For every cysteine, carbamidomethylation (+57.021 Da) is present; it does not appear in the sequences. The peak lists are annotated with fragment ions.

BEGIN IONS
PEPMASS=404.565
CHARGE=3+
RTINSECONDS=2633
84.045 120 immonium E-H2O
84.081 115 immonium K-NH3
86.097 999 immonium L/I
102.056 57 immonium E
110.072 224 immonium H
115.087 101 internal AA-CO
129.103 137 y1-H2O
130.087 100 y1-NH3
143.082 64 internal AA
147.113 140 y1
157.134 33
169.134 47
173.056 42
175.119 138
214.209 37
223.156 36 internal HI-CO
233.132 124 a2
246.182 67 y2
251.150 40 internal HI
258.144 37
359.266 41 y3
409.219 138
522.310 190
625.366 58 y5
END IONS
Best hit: M[+15.9949]LAAALEHIVK
P(correct): 90%
Next best: none
Modifications: oxidation on M1
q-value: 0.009
From protein: RNA-binding protein (NMQ05_09680, A0ACD4B1L2)
Position in protein: 1-11
Observed mass: 1210.673 Da
Order taken from the database: M1-L6, E7-H8

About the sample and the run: The sample analysed here came from Microbacterium sp. Sample details: strain: HG3. The proteins underwent trypsin digestion. Analysis was carried out on Q Exactive HF.